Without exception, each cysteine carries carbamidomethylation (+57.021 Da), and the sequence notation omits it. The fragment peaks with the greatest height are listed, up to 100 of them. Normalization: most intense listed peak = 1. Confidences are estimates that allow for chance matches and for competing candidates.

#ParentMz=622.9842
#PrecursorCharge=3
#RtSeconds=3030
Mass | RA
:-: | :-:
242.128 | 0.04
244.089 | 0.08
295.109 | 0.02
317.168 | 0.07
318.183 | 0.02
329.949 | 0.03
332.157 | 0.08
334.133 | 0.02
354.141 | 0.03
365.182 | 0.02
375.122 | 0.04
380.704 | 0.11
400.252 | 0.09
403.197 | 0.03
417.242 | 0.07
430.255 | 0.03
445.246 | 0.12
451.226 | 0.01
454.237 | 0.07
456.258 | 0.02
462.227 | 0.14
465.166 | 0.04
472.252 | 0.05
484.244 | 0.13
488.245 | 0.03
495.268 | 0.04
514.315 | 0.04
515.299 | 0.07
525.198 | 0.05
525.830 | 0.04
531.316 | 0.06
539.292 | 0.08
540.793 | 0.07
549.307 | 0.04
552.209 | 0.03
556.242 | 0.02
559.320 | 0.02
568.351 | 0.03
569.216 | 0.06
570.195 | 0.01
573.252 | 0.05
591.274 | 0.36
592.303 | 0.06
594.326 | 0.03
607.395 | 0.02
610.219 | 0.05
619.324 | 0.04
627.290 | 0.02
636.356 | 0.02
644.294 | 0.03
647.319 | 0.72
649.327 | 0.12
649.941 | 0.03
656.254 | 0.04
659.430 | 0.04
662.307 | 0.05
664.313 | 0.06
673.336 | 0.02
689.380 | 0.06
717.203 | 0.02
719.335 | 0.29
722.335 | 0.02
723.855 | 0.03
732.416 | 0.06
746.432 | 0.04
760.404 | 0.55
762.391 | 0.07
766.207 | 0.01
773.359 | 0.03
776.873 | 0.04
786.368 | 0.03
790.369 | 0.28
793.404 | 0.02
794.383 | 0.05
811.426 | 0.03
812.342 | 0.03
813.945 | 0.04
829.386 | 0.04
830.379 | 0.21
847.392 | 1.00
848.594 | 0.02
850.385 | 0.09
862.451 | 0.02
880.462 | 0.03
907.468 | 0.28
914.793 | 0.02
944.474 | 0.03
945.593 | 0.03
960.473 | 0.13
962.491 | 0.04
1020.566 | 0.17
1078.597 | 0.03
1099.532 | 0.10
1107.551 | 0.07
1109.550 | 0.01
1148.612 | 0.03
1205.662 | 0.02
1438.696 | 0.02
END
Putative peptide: PFAPAYIFLGAGAENSNK, 0.99
Formula: C87H127N21O25 | Share of listed intensity explained: 55% | Bond coverage: 9 of 17 | Residues whose order the peaks leave open: P1-Y6, N15-K18
Matched peaks:
318.183 → internal-FLG
403.197 → internal-APAY
445.246 → internal-PAYI
462.227 → y4
591.274 → y5
619.324 → a6
644.294 → y6-H2O
647.319 → b6
662.307 → y6
719.335 → y7
760.404 → b7
790.369 → y8
829.386 → y9-H2O
847.392 → y9
907.468 → b8
960.473 → y10
1020.566 → b9
1107.551 → y11
1148.612 → b11

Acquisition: Source organism: Flavobacterium johnsoniae. Protein digestion was performed with trypsin. The mass spectrometer was timsTOF Pro.